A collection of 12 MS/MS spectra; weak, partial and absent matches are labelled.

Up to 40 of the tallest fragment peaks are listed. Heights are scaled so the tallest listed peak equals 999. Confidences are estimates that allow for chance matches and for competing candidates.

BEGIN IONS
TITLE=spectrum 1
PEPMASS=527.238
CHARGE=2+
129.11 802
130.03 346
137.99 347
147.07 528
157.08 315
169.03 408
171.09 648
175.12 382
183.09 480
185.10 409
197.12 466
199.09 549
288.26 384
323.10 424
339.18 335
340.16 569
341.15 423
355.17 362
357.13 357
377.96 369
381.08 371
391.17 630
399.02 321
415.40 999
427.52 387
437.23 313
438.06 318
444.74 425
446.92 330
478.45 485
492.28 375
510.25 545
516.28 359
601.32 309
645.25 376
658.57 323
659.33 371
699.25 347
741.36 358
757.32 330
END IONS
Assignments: 147.07: y1 +K, 391.17: y3 +PM[Oxidation], 288.26: y5(2+) +PS, 199.09: b2 +TP, 129.11: y1-18, 757.32: y7-98, 171.09: a2, 478.45: prec-98(2+)
Candidate peptides: {"TPLS[Phospho]PSPM[Oxidation]K": 0.85, "TPLSPS[Phospho]PM[Oxidation]K": 0.15}
The doubt is over which residue is modified.

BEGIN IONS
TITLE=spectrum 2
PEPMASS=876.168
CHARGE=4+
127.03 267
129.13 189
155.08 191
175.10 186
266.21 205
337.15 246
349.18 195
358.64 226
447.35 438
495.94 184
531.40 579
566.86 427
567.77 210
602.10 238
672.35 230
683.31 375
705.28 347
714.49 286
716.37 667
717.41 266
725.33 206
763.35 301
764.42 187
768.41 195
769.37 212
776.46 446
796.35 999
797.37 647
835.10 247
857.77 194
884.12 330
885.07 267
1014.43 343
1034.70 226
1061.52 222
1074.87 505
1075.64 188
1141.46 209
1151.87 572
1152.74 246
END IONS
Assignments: no ion series assigned
Candidate peptides: unassigned

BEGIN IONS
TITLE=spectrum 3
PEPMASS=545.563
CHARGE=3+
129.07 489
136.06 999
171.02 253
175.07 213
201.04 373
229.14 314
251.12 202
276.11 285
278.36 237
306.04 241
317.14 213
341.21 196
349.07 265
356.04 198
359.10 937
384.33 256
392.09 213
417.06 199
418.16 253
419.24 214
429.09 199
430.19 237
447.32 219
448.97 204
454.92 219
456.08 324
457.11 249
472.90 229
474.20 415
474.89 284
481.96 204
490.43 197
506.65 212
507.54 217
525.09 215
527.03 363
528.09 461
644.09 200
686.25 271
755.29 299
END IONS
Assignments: 175.07: y1 +R, 359.10: y3 +PS, 474.20: y4 +D, 686.25: y6 +PD, 392.09: b3 +YDL, 341.21: y3-18, 755.29: y7-98, 474.89: b8-98(2+), 251.12: a2, 136.06: immonium Y
Candidate peptides: {"YDLDFKS[Phospho]PDDPSR": 0.99}

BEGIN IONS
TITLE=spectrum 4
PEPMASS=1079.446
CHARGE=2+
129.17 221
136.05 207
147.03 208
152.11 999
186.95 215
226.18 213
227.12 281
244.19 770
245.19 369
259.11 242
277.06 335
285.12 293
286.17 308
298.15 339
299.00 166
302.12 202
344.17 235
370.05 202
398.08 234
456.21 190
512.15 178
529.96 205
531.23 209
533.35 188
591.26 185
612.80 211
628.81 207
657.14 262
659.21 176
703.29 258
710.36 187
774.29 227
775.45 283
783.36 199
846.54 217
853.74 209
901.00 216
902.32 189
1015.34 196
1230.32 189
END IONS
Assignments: no ion series assigned
Candidate peptides: no confident match

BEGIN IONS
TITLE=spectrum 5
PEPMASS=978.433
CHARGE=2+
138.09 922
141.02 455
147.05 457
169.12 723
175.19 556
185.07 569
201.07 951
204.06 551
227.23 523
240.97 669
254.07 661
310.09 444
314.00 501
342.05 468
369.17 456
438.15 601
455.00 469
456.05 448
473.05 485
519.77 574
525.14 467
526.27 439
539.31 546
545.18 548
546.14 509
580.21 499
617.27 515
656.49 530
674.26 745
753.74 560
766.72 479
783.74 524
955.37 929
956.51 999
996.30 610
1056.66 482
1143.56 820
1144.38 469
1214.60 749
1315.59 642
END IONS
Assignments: 175.19: y1 +R, 545.18: y4 +QIE, 674.26: y5 +E, 955.37: y8 +PIA, 1056.66: y9 +T, 1143.56: y10 +S, 1214.60: y11 +A, 1315.59: y12 +T, 185.07: b2 +SP, 254.07: b3-98, 369.17: b4-98, 1144.38: y10+i
Candidate peptides: {"SPS[Phospho]DSSTASTPIAEQIER": 0.55, "SPSDS[Phospho]STASTPIAEQIER": 0.15, "S[Phospho]PSDSSTASTPIAEQIER": 0.15, "SPSDSS[Phospho]TASTPIAEQIER": 0.10}
The doubt is over which residue is modified.

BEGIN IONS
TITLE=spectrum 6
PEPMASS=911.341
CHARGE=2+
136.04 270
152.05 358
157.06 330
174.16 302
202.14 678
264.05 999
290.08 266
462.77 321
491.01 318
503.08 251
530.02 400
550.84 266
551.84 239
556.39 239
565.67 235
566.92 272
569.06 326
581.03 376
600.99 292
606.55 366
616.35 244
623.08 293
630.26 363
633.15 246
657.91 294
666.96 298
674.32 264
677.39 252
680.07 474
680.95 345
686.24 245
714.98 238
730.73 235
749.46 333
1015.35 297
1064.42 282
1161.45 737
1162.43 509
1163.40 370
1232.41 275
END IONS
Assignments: no ion series assigned
Candidate peptides: no reliable match

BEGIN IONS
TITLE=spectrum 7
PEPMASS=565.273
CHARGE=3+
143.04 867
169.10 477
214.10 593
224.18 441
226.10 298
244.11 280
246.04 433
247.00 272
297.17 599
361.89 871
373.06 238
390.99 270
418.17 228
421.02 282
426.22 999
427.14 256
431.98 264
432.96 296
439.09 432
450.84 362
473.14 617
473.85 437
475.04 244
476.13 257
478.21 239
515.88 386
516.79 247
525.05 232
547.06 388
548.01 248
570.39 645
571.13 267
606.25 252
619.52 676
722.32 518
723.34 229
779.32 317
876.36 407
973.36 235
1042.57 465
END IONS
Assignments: 426.22: y4, 722.32: y7 +PAQ, 361.89: y7(2+), 779.32: y8 +G, 876.36: y9 +P, 619.52: y12(2+) +PPS[Phospho], 143.04: b2 +AA, 214.10: b3 +A, 606.25: y13-98(2+), 439.09: y9(2+) or b6-18, 478.21: b11-18(2+) or b11-17(2+), 571.13: y11(2+) or b13(2+), 427.14: y4+i, 723.34: y7+i
Candidate peptides: {"AAAATAPPS[Phospho]PGPAQPGPR": 0.98}

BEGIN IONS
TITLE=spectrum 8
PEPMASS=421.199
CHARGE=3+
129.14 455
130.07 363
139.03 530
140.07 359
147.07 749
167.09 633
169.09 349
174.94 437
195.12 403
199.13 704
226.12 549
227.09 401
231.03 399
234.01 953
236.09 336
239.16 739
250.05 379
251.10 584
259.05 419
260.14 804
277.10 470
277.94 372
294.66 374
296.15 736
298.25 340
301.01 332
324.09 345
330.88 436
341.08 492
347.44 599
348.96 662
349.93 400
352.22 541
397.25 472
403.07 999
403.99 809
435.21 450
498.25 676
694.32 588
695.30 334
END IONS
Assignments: 147.07: y1 +K, 260.14: y2 +L, 397.25: y3 +H, 498.25: y4 +T, 694.32: y6 +PV, 174.94: b2 +SS, 341.08: b4-98, 695.30: y6+i
Candidate peptides: {"SSS[Phospho]PEPVTHLK": 0.60, "SS[Phospho]SPEPVTHLK": 0.25, "S[Phospho]SSPEPVTHLK": 0.15}
The doubt is over which residue is modified.

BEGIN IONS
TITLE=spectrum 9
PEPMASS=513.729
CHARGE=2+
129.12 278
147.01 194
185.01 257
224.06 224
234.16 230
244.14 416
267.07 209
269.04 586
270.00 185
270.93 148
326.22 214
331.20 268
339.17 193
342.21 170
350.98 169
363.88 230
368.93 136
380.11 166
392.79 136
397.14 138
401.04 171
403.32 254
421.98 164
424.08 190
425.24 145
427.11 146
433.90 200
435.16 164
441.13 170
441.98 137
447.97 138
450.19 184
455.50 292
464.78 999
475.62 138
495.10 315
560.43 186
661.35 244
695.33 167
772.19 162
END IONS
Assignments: 147.01: y1 +K, 244.14: y2 +P, 331.20: y3 +S, 560.43: y5 +TQ, 661.35: y6 +T, 129.12: y1-18, 464.78: prec-98(2+)
Candidate peptides: {"S[Phospho]PTTTQSPK": 0.50, "SPT[Phospho]TTQSPK": 0.45}
The doubt is over which residue is modified.

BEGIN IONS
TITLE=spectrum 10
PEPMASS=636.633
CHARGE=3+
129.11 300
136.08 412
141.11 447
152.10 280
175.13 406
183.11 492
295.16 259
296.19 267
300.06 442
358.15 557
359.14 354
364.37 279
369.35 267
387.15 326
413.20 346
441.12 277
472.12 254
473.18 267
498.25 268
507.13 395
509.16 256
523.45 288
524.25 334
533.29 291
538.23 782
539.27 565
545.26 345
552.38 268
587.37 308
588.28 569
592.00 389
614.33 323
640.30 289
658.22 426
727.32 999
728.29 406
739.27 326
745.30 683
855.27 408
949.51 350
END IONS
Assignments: 358.15: y3 +PNK, 640.30: y5 +TT[Phospho], 855.27: y7 +SQ, 533.29: y9(2+) +PL, 413.20: b4, 587.37: b6 +SS, 658.22: b7 +A, 745.30: b8 +S, 129.11: y1-18, 441.12: y4-98, 727.32: b8-18, 183.11: a2, 472.12: a5, 728.29: b8-18+i
Candidate peptides: {"LPSDSSASPPLSQTT[Phospho]PNK at M+1": 0.95}

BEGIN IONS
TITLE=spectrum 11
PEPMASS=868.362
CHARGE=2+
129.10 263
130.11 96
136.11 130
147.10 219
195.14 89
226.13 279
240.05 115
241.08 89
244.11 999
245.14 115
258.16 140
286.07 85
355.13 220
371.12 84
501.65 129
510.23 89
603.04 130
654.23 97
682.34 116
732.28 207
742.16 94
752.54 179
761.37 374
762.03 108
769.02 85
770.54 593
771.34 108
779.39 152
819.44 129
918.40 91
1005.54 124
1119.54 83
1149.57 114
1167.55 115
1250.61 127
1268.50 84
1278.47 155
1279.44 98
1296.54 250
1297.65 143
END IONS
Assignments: no ion series assigned
Candidate peptides: unknown

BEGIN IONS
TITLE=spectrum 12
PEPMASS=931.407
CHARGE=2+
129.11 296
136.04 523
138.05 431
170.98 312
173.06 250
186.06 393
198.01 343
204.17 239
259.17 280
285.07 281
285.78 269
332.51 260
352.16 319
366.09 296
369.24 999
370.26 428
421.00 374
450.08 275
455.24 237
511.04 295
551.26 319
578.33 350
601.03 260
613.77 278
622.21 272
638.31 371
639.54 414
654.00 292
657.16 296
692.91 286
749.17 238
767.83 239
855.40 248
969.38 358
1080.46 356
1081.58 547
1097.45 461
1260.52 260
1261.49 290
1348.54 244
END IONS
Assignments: no ion series assigned
Candidate peptides: none found

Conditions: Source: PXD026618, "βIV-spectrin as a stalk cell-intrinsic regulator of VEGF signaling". The biological source of the sample is Mus musculus. Spectrometer: Orbitrap Fusion Lumos. Fragments were measured at unit resolution, so match them within 0.5 m/z.